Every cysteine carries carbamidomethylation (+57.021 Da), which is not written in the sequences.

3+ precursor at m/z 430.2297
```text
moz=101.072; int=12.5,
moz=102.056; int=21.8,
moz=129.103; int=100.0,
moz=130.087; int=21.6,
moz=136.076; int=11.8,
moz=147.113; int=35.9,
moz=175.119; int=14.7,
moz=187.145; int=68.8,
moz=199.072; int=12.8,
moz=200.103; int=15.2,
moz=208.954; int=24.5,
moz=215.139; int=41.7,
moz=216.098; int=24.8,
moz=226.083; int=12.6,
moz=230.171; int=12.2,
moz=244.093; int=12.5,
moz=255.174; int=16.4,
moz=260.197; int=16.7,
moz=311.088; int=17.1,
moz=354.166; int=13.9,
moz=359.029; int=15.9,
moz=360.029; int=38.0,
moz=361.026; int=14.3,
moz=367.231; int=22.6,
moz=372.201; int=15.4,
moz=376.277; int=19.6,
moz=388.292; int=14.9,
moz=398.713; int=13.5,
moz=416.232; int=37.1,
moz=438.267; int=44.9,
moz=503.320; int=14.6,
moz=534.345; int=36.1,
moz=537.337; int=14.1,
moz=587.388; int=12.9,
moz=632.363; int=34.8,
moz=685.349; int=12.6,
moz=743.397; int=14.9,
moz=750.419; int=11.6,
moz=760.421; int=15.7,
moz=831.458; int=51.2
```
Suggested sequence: NETIAQEDKIK - 99%
Mods: none | Elemental formula: C54H93N15O21 | Share of listed intensity explained: 48% | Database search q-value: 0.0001 | Source protein: Nuclear pore complex protein Nup133 (NUP133, Q8WUM0) | Species: Homo sapiens | Residues whose order the peaks leave open: N1-E2, T3-I4
Peak labels: 147.113 y1 | 260.197 y2 | 388.292 y3 | 503.320 y4 | 632.363 y5 | 760.421 y6 | 831.458 y7 | 416.232 y7^2 | 244.093 b2 | 129.103 y1-H2O | 130.087 y1-NH3 | 743.397 y6-NH3 | 372.201 y6-NH3^2 | 226.083 b2-H2O | 216.098 a2 | 101.072 Imm-Q | 102.056 Imm-E

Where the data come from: Sample conditions: material: SDS-PAGE gel band of immunoprecipitate; treatment: immunoprecipitation with monoclonal antibody; extract: antibody pull-down, in-gel digest. The sample was digested using trypsin. The technique used to fragment the peptides was HCD.